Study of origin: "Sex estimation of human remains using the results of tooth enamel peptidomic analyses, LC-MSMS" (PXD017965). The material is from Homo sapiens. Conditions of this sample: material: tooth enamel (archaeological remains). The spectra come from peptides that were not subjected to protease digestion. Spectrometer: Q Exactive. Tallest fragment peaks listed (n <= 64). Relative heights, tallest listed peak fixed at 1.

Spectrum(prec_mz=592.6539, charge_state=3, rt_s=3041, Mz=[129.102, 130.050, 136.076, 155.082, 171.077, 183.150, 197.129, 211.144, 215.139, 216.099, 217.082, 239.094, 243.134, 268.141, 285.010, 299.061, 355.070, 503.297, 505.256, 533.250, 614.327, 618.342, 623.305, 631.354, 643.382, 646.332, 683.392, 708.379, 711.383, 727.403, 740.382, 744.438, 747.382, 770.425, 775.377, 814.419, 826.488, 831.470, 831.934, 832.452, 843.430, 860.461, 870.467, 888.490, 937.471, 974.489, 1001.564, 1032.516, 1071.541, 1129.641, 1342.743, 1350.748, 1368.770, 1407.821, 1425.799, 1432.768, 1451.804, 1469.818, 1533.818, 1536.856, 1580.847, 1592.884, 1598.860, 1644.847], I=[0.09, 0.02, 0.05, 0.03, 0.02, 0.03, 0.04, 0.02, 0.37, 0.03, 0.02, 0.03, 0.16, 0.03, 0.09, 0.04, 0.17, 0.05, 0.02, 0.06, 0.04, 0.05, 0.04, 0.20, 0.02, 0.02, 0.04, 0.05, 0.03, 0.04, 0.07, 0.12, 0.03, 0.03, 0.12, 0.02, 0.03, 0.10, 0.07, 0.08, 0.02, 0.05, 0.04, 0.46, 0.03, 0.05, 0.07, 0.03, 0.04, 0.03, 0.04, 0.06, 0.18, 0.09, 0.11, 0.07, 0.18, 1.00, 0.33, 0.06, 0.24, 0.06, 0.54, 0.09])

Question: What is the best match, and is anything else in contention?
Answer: LETM[Oxidation]RQLGSLQRLNT [near certain, 99%]

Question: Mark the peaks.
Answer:
1469.818  y13-CH4SO
1598.860  y14-CH4SO
888.490  y8
215.139  a2
1533.818  y13
631.354  y5
1368.770  y12-CH4SO
243.134  b2
775.377  b6
744.438  y6
831.470  y7
1644.847  y14-H2O
831.934  y14(2+)
1432.768  y12
1592.884  b14-CH4SO
533.250  internal TM[Oxidation]RQ
503.297  y4
708.379  y12-NH3(2+)
614.327  y5-NH3
1032.516  b9
1129.641  y10
747.382  a6
711.383  b6-CH4SO
216.099  y2-H2O
217.082  y2-NH3

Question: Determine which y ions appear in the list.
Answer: y4, y5, y6, y7, y8, y10, y12, y13 and y14.